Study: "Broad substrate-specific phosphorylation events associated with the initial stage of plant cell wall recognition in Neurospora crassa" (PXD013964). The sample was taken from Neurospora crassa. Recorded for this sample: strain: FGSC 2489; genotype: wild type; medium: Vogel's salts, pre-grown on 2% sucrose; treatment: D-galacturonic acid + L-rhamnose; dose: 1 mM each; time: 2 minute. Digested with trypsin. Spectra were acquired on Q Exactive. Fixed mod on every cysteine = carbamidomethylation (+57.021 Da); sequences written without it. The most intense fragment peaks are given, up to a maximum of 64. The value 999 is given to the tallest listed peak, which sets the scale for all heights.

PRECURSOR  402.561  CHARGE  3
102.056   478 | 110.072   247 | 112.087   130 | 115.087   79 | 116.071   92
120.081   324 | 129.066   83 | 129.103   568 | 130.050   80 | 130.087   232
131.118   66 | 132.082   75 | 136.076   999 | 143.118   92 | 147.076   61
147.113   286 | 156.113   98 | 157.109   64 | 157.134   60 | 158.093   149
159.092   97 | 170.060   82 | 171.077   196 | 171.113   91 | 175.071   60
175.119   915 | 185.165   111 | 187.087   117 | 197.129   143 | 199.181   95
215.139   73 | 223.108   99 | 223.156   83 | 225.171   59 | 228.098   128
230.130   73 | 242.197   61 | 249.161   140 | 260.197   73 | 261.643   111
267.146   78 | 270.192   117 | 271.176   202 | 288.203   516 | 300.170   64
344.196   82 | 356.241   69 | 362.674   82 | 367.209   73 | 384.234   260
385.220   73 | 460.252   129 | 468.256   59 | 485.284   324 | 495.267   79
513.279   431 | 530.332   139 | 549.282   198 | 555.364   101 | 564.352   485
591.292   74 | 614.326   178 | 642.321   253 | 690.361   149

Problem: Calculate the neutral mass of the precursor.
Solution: The neutral mass is 1204.661 Da, from (m/z − 1.00728) × 3.

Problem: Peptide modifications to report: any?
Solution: No, there is none to report.

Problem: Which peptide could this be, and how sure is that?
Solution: RLNEEYILR
Reliability: secure

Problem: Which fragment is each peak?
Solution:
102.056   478 [imm(E)] | 110.072   247 [?] | 112.087   130 [imm(R-NH3)] | 115.087   79 [?] | 116.071   92 [?]
120.081   324 [?] | 129.066   83 [?] | 129.103   568 [?] | 130.050   80 [?] | 130.087   232 [?]
131.118   66 [?] | 132.082   75 [?] | 136.076   999 [imm(Y)] | 143.118   92 [?] | 147.076   61 [?]
147.113   286 [?] | 156.113   98 [?] | 157.109   64 [y1-H2O] | 157.134   60 [?] | 158.093   149 [y1-NH3]
159.092   97 [?] | 170.060   82 [?] | 171.077   196 [?] | 171.113   91 [?] | 175.071   60 [?]
175.119   915 [y1] | 185.165   111 [?] | 187.087   117 [?] | 197.129   143 [?] | 199.181   95 [?]
215.139   73 [?] | 223.108   99 [?] | 223.156   83 [?] | 225.171   59 [?] | 228.098   128 [?]
230.130   73 [?] | 242.197   61 [a2] | 249.161   140 [?] | 260.197   73 [?] | 261.643   111 [?]
267.146   78 [?] | 270.192   117 [b2] | 271.176   202 [y2-NH3] | 288.203   516 [y2] | 300.170   64 [?]
344.196   82 [?] | 356.241   69 [a3] | 362.674   82 [?] | 367.209   73 [b3-NH3] | 384.234   260 [b3]
385.220   73 [?] | 460.252   129 [?] | 468.256   59 [?] | 485.284   324 [a4] | 495.267   79 [b4-H2O]
513.279   431 [b4] | 530.332   139 [?] | 549.282   198 [?] | 555.364   101 [?] | 564.352   485 [y4]
591.292   74 [?] | 614.326   178 [a5] | 642.321   253 [b5] | 690.361   149 [?]

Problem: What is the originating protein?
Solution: Acetyl-CoA carboxylase (NCU08535, Q7SBL5), residues 2152 to 2160.

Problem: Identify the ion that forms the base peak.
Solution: The signal at m/z 136.076 corresponds to imm(Y), namely the immonium ion of tyrosine.